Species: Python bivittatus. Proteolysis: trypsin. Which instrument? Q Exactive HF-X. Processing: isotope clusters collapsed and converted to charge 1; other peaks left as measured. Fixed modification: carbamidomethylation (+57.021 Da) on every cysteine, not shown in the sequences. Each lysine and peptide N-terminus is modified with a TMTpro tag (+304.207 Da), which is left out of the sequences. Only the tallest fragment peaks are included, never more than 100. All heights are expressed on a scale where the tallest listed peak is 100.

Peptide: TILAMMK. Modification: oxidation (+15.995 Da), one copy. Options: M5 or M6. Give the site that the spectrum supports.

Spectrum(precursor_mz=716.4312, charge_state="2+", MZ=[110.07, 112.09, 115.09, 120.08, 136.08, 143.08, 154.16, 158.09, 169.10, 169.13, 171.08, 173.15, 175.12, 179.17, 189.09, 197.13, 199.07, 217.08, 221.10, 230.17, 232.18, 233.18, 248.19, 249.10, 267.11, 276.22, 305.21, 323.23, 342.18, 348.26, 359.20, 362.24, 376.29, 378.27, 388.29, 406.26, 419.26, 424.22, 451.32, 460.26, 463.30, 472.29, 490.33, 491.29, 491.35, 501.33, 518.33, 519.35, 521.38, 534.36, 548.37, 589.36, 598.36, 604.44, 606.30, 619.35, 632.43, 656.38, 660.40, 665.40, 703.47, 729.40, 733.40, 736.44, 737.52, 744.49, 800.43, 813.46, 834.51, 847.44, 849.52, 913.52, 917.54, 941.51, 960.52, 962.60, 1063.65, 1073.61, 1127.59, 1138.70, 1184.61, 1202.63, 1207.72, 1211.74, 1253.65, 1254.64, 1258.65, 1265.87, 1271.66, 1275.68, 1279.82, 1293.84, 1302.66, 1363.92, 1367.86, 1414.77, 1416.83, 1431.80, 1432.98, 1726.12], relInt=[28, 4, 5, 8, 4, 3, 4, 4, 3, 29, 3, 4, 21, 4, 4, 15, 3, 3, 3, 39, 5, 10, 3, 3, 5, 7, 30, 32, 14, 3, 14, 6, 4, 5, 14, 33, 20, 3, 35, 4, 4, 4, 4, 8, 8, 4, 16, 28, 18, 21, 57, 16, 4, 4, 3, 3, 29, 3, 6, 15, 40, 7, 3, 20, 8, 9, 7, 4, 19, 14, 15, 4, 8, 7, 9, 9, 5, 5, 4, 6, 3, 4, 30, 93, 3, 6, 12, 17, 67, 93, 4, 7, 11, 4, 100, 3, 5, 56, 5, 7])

Evidence: y2 at 598.36 and b5 at 834.51. Fits M6. Does not fit M5. The modification is assigned to M6: TILAMM[+15.9949]K.

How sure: secure
Fragment assignments: tag ion at 305.21; a1 at 378.27; b1 at 406.26; y1 at 451.32; a2 at 491.35; b2-18 at 501.33; b2 at 519.35; y2-64 at 534.36; y2 at 598.36; a3 at 604.44; b3 at 632.43; y3-64 at 665.40; b4 at 703.47; y3 at 729.40; y4-64 at 736.44; y4 at 800.43; b5 at 834.51; y5-64 at 849.52; y5 at 913.52; b6-64 at 917.54; y6-64 at 962.60